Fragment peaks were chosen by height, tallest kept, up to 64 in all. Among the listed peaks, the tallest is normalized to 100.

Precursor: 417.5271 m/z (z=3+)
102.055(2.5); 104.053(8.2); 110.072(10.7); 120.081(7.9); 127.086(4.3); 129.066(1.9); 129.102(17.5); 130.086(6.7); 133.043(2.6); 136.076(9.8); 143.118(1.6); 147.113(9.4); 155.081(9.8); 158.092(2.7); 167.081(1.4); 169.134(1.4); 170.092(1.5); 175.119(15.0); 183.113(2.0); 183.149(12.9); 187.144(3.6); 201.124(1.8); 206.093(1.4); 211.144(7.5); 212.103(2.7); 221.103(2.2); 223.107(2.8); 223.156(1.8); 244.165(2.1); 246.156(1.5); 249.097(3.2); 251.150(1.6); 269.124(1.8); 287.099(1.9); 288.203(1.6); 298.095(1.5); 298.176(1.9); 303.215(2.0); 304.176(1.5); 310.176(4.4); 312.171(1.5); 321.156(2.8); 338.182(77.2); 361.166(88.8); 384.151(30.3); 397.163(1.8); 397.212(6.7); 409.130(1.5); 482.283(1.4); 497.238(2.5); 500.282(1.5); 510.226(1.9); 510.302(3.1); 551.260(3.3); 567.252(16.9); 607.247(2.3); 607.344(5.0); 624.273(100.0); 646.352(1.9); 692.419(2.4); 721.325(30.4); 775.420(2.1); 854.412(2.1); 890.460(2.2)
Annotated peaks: y1-H2O 129.10 | immonium H 110.07 | immonium Y 136.08 | y1 147.11 | immonium M 104.05 | y3 397.21 | y1-NH3 130.09 | y5 607.34 | y2 310.18 | y9-H2O++ 551.26 | y4 510.30 | immonium C(cam) 133.04 | y7 854.41 | b3 397.16 | y5++ 304.18
Peptide candidates:
1. MQHC[Carbamidomethyl]SPLSYK (confidence 90%)
Modifications: carbamidomethylation on C4
Molecular formula: C53H83N15O16S2
Monoisotopic mass: 1249.5584 Da
Error: +0.9 ppm
Share of listed intensity explained: 16%
Bonds covered: 6 of 9
Protein: FAD-binding PCMH-type domain-containing protein (DPMN_056899, A0A9D4HU16)
Position in protein: 1014-1023
Precursor neutral mass: 1249.559 Da
Order taken from the database: M1-H3, C4-S5

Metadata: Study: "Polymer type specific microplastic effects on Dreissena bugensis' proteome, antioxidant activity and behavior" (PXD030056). organism=Dreissena rostriformis bugensis. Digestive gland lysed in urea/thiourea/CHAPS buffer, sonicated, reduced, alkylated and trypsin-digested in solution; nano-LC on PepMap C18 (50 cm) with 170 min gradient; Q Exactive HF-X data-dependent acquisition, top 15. Sample conditions: material: digestive gland. Proteolytic enzyme: trypsin. What were the spectra measured on? Q Exactive HF-X.